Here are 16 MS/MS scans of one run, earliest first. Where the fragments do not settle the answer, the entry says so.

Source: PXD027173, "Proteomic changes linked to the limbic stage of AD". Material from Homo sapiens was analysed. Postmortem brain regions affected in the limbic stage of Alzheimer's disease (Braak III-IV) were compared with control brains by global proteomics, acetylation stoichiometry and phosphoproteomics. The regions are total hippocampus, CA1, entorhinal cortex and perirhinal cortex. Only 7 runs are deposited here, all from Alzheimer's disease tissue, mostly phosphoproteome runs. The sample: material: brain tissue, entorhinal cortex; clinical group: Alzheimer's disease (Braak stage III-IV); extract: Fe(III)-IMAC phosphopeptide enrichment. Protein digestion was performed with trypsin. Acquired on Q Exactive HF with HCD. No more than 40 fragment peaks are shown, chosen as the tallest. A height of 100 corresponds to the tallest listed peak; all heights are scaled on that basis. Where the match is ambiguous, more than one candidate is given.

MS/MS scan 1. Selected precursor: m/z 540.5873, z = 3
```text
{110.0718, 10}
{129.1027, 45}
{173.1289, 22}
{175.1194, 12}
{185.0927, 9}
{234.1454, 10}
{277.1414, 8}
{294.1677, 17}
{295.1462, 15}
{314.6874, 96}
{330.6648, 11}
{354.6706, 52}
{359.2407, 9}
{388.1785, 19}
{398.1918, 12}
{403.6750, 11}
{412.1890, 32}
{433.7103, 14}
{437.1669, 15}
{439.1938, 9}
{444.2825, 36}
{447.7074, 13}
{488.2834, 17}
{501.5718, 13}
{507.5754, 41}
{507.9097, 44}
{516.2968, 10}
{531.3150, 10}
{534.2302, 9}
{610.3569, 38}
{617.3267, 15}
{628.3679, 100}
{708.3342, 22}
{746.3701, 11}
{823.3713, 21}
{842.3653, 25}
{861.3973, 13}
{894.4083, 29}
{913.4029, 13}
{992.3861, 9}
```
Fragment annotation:
129.1027: y1-H2O
185.0927: int PS
234.1454: y2
314.6874: y6^2
412.1890: b9-H3PO4^2
444.2825: y4
447.7074: b10-H3PO4^2
531.3150: y5
610.3569: y6-H2O
628.3679: y6
823.3713: b9-H3PO4
894.4083: b10-H3PO4
992.3861: b10
Matches:
1. KPGNNEGS(ph)GAPSPLSK (0.90)
Calculated mass: 1618.7352 Da
Matched intensity: 49%
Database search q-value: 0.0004
Source protein: Clathrin coat assembly protein AP180 (SNAP91, O60641)
Observed mass: 1618.740 Da

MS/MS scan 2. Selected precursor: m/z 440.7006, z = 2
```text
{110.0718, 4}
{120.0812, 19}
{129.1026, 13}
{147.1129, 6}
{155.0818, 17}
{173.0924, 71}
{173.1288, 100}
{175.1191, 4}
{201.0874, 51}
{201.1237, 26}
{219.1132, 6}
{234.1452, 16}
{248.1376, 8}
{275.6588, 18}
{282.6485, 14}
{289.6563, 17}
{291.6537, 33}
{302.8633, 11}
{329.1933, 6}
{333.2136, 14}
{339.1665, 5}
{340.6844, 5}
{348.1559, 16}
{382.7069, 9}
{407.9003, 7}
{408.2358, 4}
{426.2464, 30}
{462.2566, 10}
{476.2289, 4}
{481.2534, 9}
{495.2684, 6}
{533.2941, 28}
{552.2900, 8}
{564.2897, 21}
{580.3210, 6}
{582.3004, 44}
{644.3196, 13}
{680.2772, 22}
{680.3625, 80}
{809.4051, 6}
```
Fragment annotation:
173.1288: a2
175.1191: y1
201.1237: b2
248.1376: y5-H3PO4^2
291.6537: y6-H3PO4^2
329.1933: y3
408.2358: y4-H2O
426.2464: y4
495.2684: y5-H3PO4
582.3004: y6-H3PO4
680.2772: y6
Matches:
1. SLSS(ph)PPGR (0.98)
Calculated mass: 879.3851 Da
Matched intensity: 36%
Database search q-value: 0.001
Source protein: von Willebrand factor A domain-containing protein 5B2 (VWA5B2, Q8N398)
Observed mass: 879.387 Da

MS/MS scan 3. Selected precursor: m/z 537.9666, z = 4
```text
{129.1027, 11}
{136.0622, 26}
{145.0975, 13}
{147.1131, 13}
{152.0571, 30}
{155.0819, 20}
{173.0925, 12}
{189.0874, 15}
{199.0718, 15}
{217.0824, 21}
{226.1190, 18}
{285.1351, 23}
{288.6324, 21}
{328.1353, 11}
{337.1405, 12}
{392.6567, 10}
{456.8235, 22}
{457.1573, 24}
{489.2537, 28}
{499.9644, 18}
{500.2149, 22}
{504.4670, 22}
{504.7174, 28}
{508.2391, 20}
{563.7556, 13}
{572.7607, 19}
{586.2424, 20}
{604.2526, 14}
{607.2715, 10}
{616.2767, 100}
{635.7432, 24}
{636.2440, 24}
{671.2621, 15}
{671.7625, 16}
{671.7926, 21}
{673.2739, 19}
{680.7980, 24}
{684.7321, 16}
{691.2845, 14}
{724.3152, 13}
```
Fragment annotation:
129.1027: y1-H2O
147.1131: y1
285.1351: b2
508.2391: y8^2
563.7556: y9-H2O^2
572.7607: y9^2
604.2526: b5-H3PO4
607.2715: y10-H2O^2
616.2767: y10^2
671.2621: y16^3
671.7926: y11-H2O^2
680.7980: y11^2
691.2845: b6-H3PO4
724.3152: y12^2
Matches:
1. HFYS(ph)SSESEEEEESHKK (0.50)
2. HFYSS(ph)SESEEEEESHKK (0.35)
3. HFYSSSES(ph)EEEEESHKK (0.05)
Same sequence; the site is what is uncertain.
Source protein: SH3-containing GRB2-like protein 3-interacting protein 1 (SGIP1, Q9BQI5)
Observed mass: 2147.837 Da

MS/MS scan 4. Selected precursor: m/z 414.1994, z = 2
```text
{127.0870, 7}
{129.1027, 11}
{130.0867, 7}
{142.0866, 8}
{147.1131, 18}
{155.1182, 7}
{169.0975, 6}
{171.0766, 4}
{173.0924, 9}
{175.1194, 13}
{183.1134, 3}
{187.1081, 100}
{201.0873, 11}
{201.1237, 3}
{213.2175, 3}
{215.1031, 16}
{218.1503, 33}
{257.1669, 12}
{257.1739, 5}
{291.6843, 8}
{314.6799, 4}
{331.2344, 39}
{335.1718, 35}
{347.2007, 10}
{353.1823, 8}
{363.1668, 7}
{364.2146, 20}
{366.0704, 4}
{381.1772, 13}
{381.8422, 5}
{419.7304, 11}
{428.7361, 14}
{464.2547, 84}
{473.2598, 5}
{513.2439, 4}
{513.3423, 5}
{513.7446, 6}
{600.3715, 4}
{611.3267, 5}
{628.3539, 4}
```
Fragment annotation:
129.1027: y1-H2O
130.0867: y1-NH3
147.1131: y1
201.1237: y2-NH3
218.1503: y2
257.1739: y5-H3PO4^2
331.2344: y3
366.0704: b3-H2O
513.3423: y5-H3PO4
600.3715: y6-H3PO4
611.3267: y5
Matches:
1. ESS(ph)ILAK (0.85)
2. ESS(ph)LLAK (0.05)
3. ES(ph)SILAK (0.05)
Calculated mass: 826.3838 Da
Matched intensity: 23%
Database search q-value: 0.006
Observed mass: 826.384 Da

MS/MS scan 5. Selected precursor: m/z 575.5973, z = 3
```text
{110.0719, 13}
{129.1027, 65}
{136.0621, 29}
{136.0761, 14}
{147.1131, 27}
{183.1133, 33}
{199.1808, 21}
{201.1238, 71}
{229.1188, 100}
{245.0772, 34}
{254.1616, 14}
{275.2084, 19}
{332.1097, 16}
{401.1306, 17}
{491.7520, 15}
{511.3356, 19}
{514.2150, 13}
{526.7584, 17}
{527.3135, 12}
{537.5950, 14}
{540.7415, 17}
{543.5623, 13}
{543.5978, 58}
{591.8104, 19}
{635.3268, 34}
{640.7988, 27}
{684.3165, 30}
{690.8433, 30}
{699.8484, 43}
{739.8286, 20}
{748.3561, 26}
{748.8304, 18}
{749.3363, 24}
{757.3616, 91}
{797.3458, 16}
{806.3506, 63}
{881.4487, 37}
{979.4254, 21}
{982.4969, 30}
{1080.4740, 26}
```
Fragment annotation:
110.0719: immonium H
129.1027: y1-H2O
147.1131: y1
201.1238: a2
229.1188: b2
245.0772: int DE
275.2084: y2
332.1097: int DES
491.7520: y9-H3PO4^2
511.3356: y4
514.2150: b5-H2O
540.7415: y9^2
591.8104: y11-H3PO4^2
635.3268: y12-H3PO4^2
640.7988: y11^2
684.3165: y12^2
699.8484: y13-H3PO4^2
739.8286: y13-H2O^2
748.8304: y13^2
749.3363: y13^2+i
757.3616: y14-H3PO4^2
797.3458: y14-H2O^2
806.3506: y14^2
881.4487: y8-H3PO4
979.4254: y8
982.4969: y9-H3PO4
1080.4740: y9
Matches:
1. IDESSLTGES(ph)DHVKK (0.99)
Calculated mass: 1723.7666 Da
Matched intensity: 75%
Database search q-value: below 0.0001
Observed mass: 1723.770 Da

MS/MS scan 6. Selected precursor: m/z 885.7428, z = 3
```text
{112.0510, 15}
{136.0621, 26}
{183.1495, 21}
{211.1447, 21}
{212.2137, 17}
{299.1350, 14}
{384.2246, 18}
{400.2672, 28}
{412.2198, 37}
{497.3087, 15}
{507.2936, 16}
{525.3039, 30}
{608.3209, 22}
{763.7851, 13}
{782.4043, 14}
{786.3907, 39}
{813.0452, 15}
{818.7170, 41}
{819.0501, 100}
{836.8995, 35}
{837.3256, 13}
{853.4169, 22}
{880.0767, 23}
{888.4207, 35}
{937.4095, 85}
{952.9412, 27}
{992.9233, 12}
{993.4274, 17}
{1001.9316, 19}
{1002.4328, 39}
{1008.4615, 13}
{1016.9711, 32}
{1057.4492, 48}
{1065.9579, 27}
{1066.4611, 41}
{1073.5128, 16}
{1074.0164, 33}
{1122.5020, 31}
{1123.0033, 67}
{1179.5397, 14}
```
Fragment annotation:
183.1495: int PI-CO
211.1447: int PI
299.1350: b4
384.2246: a5
400.2672: y3
412.2198: b5
497.3087: a6
507.2936: b6-H2O
525.3039: b6
782.4043: b8
818.7170: y20^3
819.0501: y20^3+i
888.4207: y15-H3PO4^2
937.4095: y15^2
952.9412: y16-H3PO4^2
992.9233: y16-H2O^2
993.4274: y16-H2O^2+i
1001.9316: y16^2
1002.4328: y16^2+i
1016.9711: y17-H3PO4^2
1057.4492: y17-NH3^2
1065.9579: y17^2
1066.4611: y17^2+i
1073.5128: y18-H3PO4^2
1074.0164: y18-H3PO4^2+i
1122.5020: y18^2
1123.0033: y18^2+i
Matches:
1. GGSPIIQEPEEPSEHREESS(ph)PRK (0.65)
2. GGSPIIQEPEEPS(ph)EHREESSPRK (0.10)
3. GGSPIIQEPEEPSEHREES(ph)SPRK (0.10)
Same sequence; the site is what is uncertain.
Source protein: Ankyrin-2 (ANK2, Q01484)
Observed mass: 2654.207 Da

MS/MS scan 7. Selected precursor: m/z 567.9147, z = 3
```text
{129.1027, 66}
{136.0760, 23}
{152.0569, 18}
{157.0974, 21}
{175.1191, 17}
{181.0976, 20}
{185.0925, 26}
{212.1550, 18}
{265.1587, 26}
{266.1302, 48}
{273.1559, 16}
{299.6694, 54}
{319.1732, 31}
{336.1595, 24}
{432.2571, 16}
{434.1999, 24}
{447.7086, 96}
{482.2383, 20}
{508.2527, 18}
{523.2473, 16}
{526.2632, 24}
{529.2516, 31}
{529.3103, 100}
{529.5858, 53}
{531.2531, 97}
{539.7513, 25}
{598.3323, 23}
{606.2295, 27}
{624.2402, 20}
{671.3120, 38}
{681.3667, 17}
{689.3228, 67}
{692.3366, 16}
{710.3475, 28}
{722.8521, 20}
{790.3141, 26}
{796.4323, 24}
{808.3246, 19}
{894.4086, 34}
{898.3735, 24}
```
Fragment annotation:
157.0974: int PS-CO
175.1191: y1
185.0925: int PS
265.1587: y5^2
273.1559: b3
299.6694: y6-H3PO4^2
432.2571: y4
447.7086: y8^2
526.2632: b6-H3PO4
529.3103: y5
539.7513: y10^2
598.3323: y6-H3PO4
606.2295: b6-H2O
624.2402: b6
710.3475: b8-H3PO4
790.3141: b8-H2O
796.4323: y8-H3PO4
808.3246: b8
894.4086: y8
Matches:
1. SGKS(ph)PSPSPTS(ph)PGSLR (0.65)
2. SGKSPS(ph)PSPTS(ph)PGSLR (0.15)
Same sequence; the site is what is uncertain.
Source protein: Serine/threonine-protein kinase DCLK1 (DCLK1, O15075)
Observed mass: 1700.722 Da

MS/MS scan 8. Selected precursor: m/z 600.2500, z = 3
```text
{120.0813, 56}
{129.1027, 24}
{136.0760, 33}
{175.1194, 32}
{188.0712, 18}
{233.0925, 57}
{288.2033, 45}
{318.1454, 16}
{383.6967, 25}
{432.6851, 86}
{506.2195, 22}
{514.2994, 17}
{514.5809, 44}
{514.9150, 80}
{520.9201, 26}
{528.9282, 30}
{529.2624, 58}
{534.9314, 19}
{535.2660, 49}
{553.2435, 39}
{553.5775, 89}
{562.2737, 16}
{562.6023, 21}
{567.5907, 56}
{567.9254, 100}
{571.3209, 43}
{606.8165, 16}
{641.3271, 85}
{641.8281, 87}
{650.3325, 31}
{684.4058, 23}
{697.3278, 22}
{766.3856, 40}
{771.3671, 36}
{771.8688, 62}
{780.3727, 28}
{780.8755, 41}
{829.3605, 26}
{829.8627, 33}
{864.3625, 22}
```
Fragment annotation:
136.0760: immonium Y
175.1194: y1
288.2033: y2
514.2994: y4
567.5907: precursor-H3PO4^3
567.9254: precursor-H3PO4^3+i
571.3209: y5
606.8165: y11-H3PO4^2
650.3325: y12-H3PO4^2
684.4058: y6
Matches:
1. AS(ph)YSS(ph)QHGHLGPELR (0.80)
2. ASY(ph)SS(ph)QHGHLGPELR (0.10)
Same sequence; the site is what is uncertain.
Source protein: Catenin delta-2 (CTNND2, Q9UQB3)
Observed mass: 1797.728 Da

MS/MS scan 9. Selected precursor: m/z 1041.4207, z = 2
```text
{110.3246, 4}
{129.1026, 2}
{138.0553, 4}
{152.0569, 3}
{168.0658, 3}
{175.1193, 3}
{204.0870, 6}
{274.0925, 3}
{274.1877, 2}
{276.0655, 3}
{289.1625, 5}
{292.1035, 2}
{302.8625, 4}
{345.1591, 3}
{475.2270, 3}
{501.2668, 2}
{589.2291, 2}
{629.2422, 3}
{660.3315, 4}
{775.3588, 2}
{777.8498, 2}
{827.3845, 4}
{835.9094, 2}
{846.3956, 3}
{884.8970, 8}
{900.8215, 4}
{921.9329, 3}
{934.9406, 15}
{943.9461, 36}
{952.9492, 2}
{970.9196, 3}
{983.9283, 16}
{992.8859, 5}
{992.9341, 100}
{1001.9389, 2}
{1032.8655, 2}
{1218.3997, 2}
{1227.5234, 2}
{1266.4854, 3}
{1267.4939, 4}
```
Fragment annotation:
175.1193: y1
274.1877: y2
629.2422: b6-H3PO4
660.3315: y5
775.3588: y6
846.3956: y7
1227.5234: y10
Matches:
1. T(ph)DDVSEKTS(ph)LADQEEVR (0.60)
2. T(ph)DDVSEKT(ph)SLADQEEVR (0.20)
3. TDDVS(ph)EKTS(ph)LADQEEVR (0.05)
Same sequence; the site is what is uncertain.
Source protein: Phospholipid-transporting ATPase IA (ATP8A1, Q9Y2Q0)
Observed mass: 2080.827 Da

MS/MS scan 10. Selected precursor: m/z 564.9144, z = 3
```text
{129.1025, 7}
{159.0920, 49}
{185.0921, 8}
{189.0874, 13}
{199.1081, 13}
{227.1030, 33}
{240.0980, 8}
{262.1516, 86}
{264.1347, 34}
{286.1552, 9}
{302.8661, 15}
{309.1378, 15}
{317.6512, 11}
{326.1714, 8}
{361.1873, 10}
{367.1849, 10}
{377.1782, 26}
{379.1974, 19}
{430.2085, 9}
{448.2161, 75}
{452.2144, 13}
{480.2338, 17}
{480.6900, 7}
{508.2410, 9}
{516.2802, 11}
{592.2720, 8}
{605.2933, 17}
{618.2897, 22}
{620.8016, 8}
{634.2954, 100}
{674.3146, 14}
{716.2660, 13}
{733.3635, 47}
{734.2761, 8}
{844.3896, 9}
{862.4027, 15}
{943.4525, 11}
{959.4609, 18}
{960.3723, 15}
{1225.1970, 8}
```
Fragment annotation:
159.0920: immonium W
185.0921: int PS
189.0874: b2
199.1081: int PE-CO
227.1030: int PE
262.1516: y2
286.1552: int VW
309.1378: y5-NH3^2
317.6512: y5^2
326.1714: int PEV
367.1849: y6^2
377.1782: y3
379.1974: int PPPS
430.2085: y4-H2O
448.2161: y4
452.2144: b5-H3PO4
480.2338: y8^2
508.2410: int PPSPE
605.2933: int PPPSPE
620.8016: y11^2
634.2954: y5
716.2660: b7-H2O
733.3635: y6
734.2761: b7
844.3896: y7-H2O
862.4027: y7
959.4609: y8
960.3723: b9
Matches:
1. STS(ph)PPPSPEVWADSR (0.95)
Calculated mass: 1691.7192 Da
Matched intensity: 81%
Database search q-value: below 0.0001
Source protein: Dematin (DMTN, Q08495)
Observed mass: 1691.721 Da

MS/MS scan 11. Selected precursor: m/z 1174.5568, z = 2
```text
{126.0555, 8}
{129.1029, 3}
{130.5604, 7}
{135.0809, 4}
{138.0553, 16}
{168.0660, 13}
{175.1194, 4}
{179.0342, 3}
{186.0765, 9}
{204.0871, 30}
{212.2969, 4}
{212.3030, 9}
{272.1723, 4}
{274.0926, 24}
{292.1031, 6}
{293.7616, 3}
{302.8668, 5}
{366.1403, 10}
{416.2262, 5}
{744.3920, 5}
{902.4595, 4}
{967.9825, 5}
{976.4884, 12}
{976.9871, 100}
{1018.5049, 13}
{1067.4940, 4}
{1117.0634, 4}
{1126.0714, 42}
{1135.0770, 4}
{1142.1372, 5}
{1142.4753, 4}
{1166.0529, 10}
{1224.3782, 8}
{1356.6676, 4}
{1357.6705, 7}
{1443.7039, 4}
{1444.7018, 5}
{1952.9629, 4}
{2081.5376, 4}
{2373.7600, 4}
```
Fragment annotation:
175.1194: y1
744.3920: y6
902.4595: y8
967.9825: y18-NH3^2
976.4884: y18^2
1018.5049: y19-NH3^2
1166.0529: precursor-NH3^2
1356.6676: y12
1443.7039: y13
1444.7018: y13+i
Matches:
1. S(ph)KTPPSNLSPIEDASPTEELR (0.65)
2. SKT(ph)PPSNLSPIEDASPTEELR (0.25)
Same sequence; the site is what is uncertain.
Source protein: Protein bassoon (BSN, Q9UPA5)
Observed mass: 2347.099 Da

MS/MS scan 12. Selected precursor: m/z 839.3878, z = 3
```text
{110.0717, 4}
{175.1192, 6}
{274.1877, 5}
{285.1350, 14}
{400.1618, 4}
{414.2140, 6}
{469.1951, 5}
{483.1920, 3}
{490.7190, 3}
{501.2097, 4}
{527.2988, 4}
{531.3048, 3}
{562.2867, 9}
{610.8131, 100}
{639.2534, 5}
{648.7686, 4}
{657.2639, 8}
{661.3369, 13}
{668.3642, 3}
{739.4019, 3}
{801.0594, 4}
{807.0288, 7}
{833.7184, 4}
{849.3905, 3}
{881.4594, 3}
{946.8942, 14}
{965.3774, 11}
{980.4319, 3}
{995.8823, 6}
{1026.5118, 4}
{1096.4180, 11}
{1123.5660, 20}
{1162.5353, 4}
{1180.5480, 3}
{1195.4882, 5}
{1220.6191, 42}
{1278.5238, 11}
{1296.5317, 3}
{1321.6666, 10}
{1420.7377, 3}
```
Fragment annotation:
110.0717: immonium H
175.1192: y1
274.1877: y2
285.1350: b2
400.1618: b3
483.1920: b8^2
501.2097: b4
531.3048: y4
562.2867: y10^2
610.8131: y11^2
648.7686: b11^2
657.2639: b6-H3PO4
661.3369: y12^2
668.3642: y5
739.4019: y6
833.7184: precursor-NH3^3
881.4594: y16^2
965.3774: b8
1026.5118: y9
1096.4180: b9
1123.5660: y10
1195.4882: b10
1220.6191: y11
1278.5238: b11-H2O
1296.5317: b11
1321.6666: y12
1420.7377: y13
Matches:
1. FHDTSS(ph)PLMVTPPSAEAHWAVR (0.75)
2. FHDTS(ph)SPLMVTPPSAEAHWAVR (0.25)
Same sequence; the site is what is uncertain.
Source protein: Epidermal growth factor receptor substrate 15-like 1 (EPS15L1, Q9UBC2)
Observed mass: 2515.142 Da

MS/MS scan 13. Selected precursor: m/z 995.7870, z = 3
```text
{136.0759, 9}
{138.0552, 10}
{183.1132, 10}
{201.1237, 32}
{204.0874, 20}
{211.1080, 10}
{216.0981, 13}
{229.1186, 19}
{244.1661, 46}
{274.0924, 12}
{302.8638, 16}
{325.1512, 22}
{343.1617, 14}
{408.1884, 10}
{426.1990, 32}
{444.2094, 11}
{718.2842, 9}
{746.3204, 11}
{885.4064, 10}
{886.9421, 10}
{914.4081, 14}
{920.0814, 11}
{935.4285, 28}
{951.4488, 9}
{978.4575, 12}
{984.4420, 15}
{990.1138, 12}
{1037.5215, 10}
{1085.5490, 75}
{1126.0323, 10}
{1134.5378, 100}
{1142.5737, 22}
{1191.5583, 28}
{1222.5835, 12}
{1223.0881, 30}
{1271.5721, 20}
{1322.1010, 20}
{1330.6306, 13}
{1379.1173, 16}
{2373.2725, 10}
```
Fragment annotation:
201.1237: a2
211.1080: b2-H2O
216.0981: int NT
229.1186: b2
244.1661: y2
325.1512: b3-H2O
343.1617: b3
426.1990: b4-H2O
444.2094: b4
718.2842: b6
746.3204: y6
935.4285: y16^2
990.1138: precursor-NH3^3
1085.5490: y20-H3PO4^2
1126.0323: y20-NH3^2
1134.5378: y20^2
1142.5737: y21-H3PO4^2
1191.5583: y21^2
1222.5835: y22-H3PO4^2
1223.0881: y22-H3PO4^2+i
1271.5721: y22^2
1322.1010: y23^2
1379.1173: y24^2
Matches:
1. EVNTC(cam)NPSTITGTLSRLS(ph)LDEDEEPK (0.40)
2. EVNTC(cam)NPSTITGTLS(ph)RLSLDEDEEPK (0.25)
3. EVNTC(cam)NPSTIT(ph)GTLSRLSLDEDEEPK (0.15)
4. EVNTC(cam)NPSTITGT(ph)LSRLSLDEDEEPK (0.10)
Same sequence; the site is what is uncertain.
Source protein: Adhesion G protein-coupled receptor B2 (ADGRB2, O60241)
Observed mass: 2984.339 Da

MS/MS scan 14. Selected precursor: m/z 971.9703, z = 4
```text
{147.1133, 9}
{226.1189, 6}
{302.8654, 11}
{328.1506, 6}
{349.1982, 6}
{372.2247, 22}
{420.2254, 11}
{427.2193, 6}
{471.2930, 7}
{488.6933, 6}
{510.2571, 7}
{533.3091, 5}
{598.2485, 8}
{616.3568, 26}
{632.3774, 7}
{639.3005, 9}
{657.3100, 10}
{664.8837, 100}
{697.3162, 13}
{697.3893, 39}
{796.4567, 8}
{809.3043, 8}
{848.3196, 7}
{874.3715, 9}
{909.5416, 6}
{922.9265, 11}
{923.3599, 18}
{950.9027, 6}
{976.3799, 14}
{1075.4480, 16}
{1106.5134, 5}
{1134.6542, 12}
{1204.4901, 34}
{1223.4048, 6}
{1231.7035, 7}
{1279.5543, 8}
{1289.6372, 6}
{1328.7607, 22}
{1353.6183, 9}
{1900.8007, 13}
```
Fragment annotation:
147.1133: y1
226.1189: int PQ
328.1506: int PTE
349.1982: y6^2
372.2247: y3
420.2254: int PPPQ
427.2193: int VPTE
471.2930: y4
488.6933: b8^2
533.3091: int PPPQI
598.2485: int PGAEQD
616.3568: y11^2
632.3774: int PPPQIV
657.3100: int PTEVTE
664.8837: y12^2
697.3893: y6
796.4567: y7
848.3196: b7
909.5416: y8
950.9027: b17^2
976.3799: b8
1075.4480: b9
1106.5134: b10-H3PO4
1134.6542: y10
1204.4901: b10
1231.7035: y11
1328.7607: y12
1900.8007: b17
Matches:
1. SHS(ph)LDDLQVEPGAEQDVPTEVTEPPPQIVPEVPQK (0.45)
2. S(ph)HSLDDLQVEPGAEQDVPTEVTEPPPQIVPEVPQK (0.45)
Same sequence; the site is what is uncertain.
Source protein: SAM and SH3 domain-containing protein 1 (SASH1, O94885)
Observed mass: 3883.852 Da

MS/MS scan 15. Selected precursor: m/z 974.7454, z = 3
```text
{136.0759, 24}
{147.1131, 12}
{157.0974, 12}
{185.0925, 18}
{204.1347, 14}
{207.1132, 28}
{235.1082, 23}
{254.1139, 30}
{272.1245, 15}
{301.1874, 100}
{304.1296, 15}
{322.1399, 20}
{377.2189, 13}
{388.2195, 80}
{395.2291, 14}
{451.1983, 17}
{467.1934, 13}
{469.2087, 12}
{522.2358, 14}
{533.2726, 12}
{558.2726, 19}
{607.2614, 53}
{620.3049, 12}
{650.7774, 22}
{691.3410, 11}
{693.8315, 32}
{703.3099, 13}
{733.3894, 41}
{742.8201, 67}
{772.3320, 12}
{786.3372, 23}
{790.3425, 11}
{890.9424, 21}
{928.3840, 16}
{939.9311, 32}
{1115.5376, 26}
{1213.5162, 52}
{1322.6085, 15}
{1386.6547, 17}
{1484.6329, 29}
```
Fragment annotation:
136.0759: immonium Y
147.1131: y1
157.0974: int SP-CO
185.0925: int SP
204.1347: y2
207.1132: a2
235.1082: b2
254.1139: int SPS-H2O
272.1245: int SPS
301.1874: y3
304.1296: b3-H2O
322.1399: b3
388.2195: y4
395.2291: int PPLS
467.1934: b4-H2O
469.2087: int SYFA
558.2726: y11-H3PO4^2
607.2614: y11^2
650.7774: y12^2
693.8315: y14-H3PO4^2
703.3099: b6
733.3894: y7
742.8201: y14^2
772.3320: b7-H2O
786.3372: y15^2
790.3425: b7
890.9424: y18-H3PO4^2
939.9311: y18^2
1115.5376: y11-H3PO4
1213.5162: y11
1386.6547: y14-H3PO4
1484.6329: y14
Matches:
1. AYSYFASSS(ph)PPLSPSSPSES(ph)PTFSPGK (0.75)
2. AYSYFASSS(ph)PPLSPSSPS(ph)ESPTFSPGK (0.15)
3. AYSYFASS(ph)SPPLSPSSPSES(ph)PTFSPGK (0.05)
Same sequence; the site is what is uncertain.
Source protein: Protein bassoon (BSN, Q9UPA5)
Observed mass: 2921.214 Da

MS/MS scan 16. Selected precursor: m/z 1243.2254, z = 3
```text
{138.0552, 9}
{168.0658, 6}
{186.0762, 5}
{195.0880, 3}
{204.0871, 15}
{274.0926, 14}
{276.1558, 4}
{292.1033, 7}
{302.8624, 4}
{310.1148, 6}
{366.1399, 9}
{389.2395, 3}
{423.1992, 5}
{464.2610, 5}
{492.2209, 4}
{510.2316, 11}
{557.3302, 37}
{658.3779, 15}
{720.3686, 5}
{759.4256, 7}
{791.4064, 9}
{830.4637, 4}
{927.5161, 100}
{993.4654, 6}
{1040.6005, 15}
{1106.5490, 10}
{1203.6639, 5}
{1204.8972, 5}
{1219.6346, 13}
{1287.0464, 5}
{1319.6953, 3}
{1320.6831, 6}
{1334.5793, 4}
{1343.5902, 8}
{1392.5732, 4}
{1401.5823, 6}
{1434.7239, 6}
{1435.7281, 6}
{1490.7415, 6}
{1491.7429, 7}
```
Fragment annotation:
195.0880: b2
276.1558: y2
292.1033: b3-H2O
310.1148: b3
389.2395: y3
423.1992: b4
464.2610: y9^2
492.2209: b5-H2O
510.2316: b5
557.3302: y5
658.3779: y6
720.3686: b7
759.4256: y7
791.4064: b8
830.4637: y8
927.5161: y9
993.4654: b10
1040.6005: y10
1106.5490: b11
1203.6639: y11
1219.6346: b12
1320.6831: b13
1392.5732: b26-NH3^2
1434.7239: b14
1435.7281: b14+i
1490.7415: y14
1491.7429: y14+i
Matches:
1. GHDLSPLASDILTNTS(ph)GSM(ox)DEGDDYLPATTPALEK (0.45)
2. GHDLSPLASDILTNTSGS(ph)M(ox)DEGDDYLPATTPALEK (0.40)
3. GHDLSPLASDILTNT(ph)SGSM(ox)DEGDDYLPATTPALEK (0.15)
Same sequence; the site is what is uncertain.
Source protein: Microtubule-associated protein 2 (MAP2, P11137)
Observed mass: 3726.654 Da